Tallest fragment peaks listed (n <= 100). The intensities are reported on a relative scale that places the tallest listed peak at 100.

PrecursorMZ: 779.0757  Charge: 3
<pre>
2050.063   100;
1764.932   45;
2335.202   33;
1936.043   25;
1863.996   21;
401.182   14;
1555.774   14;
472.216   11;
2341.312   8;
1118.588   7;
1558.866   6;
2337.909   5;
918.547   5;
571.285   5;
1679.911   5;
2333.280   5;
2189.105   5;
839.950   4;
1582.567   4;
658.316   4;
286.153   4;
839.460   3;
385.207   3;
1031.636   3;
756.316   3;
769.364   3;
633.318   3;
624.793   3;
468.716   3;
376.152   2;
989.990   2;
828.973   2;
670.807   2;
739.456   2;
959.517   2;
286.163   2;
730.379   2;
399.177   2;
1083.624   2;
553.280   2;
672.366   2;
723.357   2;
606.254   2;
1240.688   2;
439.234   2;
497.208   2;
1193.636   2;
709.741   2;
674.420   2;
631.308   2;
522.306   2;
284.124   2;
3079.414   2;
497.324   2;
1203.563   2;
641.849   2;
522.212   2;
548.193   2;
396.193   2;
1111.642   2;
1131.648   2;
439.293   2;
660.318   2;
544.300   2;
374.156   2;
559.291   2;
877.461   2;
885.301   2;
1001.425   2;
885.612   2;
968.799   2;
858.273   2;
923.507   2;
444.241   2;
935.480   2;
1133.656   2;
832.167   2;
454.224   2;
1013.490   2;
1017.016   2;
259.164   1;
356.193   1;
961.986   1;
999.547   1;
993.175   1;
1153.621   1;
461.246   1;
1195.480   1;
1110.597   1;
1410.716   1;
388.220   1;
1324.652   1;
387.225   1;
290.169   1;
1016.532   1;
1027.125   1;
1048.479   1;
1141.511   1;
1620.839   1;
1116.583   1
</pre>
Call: VWDAVSGDELMTLAHK(+86.04)HIVK
Confidence: doubtful
Also possible: VWDAVSGDELMTLAHKHIVK(+86.04) - doubtful
Precursor neutral mass: 2334.205 Da
Fragment matches, assuming the first:
mz,ion
2050.063,y18
1764.932,y15
2335.202,parent
1863.996,y16
401.182,b3
472.216,b4
1118.588,y19²⁺
918.547,y7
571.285,b5
2189.105,b19
658.316,b6
286.153,b2
839.460,y14²⁺
1031.636,y8
959.517,y17-NH3²⁺
553.280,b5-H2O
923.507,y16-H2O²⁺
1017.016,y18-NH3²⁺
1016.532,y18-H2O²⁺

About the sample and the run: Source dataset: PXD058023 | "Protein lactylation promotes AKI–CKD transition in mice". The biological source of the sample is Mus musculus. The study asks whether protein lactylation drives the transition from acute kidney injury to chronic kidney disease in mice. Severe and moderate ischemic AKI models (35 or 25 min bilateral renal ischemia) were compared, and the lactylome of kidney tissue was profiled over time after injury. Conditions of this sample: material: kidney. The sample was digested using trypsin. Spectrometer: timsTOF Pro. Peaks come from MaxQuant's processed lists, in which most multiply charged fragments are given as 1+.